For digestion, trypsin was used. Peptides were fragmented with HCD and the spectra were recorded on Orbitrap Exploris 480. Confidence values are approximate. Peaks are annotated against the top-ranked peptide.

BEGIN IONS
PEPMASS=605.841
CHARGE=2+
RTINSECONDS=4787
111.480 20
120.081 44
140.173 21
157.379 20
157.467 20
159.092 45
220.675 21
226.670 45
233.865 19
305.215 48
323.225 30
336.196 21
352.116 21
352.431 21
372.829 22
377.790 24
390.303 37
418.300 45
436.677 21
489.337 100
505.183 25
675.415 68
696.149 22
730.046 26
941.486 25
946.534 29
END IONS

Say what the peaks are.
418.300 (b1) | 489.337 (b2) | 675.415 (b3) | 946.534 (b6) | 390.303 (a1) | 120.081 (immonium F) | 159.092 (immonium W) | 305.215 (cleaved tag)

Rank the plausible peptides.
(+304.21)-LAWVGDVF
P(correct): 90%

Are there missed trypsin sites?
Count: 0.

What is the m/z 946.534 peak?
Peak at m/z 946.534, assigned b6: the first 6 residues (LAWVGD), charge 1+.

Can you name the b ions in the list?
b1, b2, b3 and b6.

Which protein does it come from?
Protein PRRC2A (PRRC2A, P48634), residues 789 to 796.